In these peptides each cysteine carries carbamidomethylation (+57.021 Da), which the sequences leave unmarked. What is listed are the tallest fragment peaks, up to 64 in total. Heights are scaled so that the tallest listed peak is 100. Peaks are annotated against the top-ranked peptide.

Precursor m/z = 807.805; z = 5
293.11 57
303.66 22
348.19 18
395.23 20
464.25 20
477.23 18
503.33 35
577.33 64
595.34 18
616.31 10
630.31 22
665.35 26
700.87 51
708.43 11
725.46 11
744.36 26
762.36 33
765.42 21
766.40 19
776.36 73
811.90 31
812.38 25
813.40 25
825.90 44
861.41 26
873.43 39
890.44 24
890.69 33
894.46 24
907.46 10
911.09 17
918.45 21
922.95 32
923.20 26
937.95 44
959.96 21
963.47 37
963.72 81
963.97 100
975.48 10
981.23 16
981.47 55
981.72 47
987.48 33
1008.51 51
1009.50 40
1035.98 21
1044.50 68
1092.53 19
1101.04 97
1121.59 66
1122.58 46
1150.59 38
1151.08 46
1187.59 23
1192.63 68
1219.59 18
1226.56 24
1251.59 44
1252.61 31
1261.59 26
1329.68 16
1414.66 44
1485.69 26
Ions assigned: 348.19 b3+ | 477.23 b4+ | 503.33 y4+ | 665.35 y11++ | 700.87 y12++ | 765.42 y6+ | 873.43 y15++ | 894.46 y7+ | 937.95 y16++ | 987.48 y17++ | 1008.51 y8+ | 1009.50 precursor++++ | 1035.98 y18-NH3++ | 1044.50 y18++ | 1092.53 y19-NH3++ | 1101.04 y19++ | 1121.59 y9+ | 1150.59 y20++ | 1187.59 b20-NH3++ | 1192.63 y10+ | 1329.68 y11+
Sequence: LAYEIQDFREGLYHVINVETEDAHALNEFDRLSK (0.90)
Calculated mass: 4033.9810 Da; Matched intensity: 37%; Bonds covered: 16 of 33; Stretches of unproven order: L1-Y3, I5-H14, T20-D22, F29-D30, R31-K34

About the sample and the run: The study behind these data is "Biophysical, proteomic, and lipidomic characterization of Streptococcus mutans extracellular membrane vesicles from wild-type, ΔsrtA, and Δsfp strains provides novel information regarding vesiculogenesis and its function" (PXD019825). Species sampled: Streptococcus mutans serotype C. Sample details: material: cytoplasmic membrane; medium: Terleckyj defined medium; genotype: wild type. The peptides result from digestion with trypsin. What were the spectra measured on? Q Exactive HF.